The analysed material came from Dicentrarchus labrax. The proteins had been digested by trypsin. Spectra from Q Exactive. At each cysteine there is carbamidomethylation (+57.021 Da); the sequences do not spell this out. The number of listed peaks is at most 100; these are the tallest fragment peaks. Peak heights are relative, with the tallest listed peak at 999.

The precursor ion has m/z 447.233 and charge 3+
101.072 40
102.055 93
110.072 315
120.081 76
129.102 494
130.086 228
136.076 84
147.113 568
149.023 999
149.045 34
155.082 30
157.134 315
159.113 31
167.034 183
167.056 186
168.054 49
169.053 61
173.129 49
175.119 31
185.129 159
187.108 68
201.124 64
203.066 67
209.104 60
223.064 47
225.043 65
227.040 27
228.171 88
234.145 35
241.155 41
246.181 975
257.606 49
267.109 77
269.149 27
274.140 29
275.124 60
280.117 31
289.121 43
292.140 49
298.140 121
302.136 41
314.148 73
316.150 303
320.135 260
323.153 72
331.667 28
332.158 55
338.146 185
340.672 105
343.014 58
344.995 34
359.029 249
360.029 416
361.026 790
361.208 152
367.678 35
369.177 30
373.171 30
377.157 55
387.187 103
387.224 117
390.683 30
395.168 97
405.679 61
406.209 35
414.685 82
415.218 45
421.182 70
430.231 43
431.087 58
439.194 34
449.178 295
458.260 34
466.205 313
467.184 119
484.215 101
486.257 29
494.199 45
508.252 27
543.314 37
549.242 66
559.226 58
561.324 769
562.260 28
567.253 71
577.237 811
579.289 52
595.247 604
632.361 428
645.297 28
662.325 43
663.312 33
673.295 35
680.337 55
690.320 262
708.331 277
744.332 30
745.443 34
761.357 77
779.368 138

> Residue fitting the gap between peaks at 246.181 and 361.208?
The spacing comes out at 115.027. That corresponds to aspartate (D), residue mass 115.027.

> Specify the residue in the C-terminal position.
Residue: lysine (K).

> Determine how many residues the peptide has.
12 residues.

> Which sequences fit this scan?
EAHEQLAISDVK - very high, 99%

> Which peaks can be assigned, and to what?
imm. Q at 101.072, a(1) at 102.055, imm. H at 110.072, y(1)-H2O at 129.102, y(1)-NH3 at 130.086, y(1) at 147.113, int. LA-CO at 157.134, int. IS-CO at 173.129, int. LA at 185.129, int. IS at 201.124, int. SD at 203.066, int. AH at 209.104, y(2)-H2O at 228.171, y(2) at 246.181, int. HE at 267.109, b(5)-H2O++ at 289.121, int. ISD-H2O at 298.140, int. SDV at 302.136, int. ISD at 316.150, b(3)-H2O at 320.135, b(3) at 338.146, y(3) at 361.208, int. HEQ-H2O at 377.157, int. AISD at 387.187, int. HEQ at 395.168, int. ISDV at 415.218, y(4)-H2O at 430.231, a(4) at 439.194, b(4)-H2O at 449.178, int. AHEQ at 466.205, b(4) at 467.184, int. HEQL at 508.252, y(5)-H2O at 543.314, y(5) at 561.324, a(5) at 567.253, b(5)-H2O at 577.237, b(5) at 595.247, y(6) at 632.361, a(6) at 680.337, b(6)-H2O at 690.320, b(6) at 708.331, y(7) at 745.443, b(7)-H2O at 761.357, b(7) at 779.368

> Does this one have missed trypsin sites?
Missed sites: 0.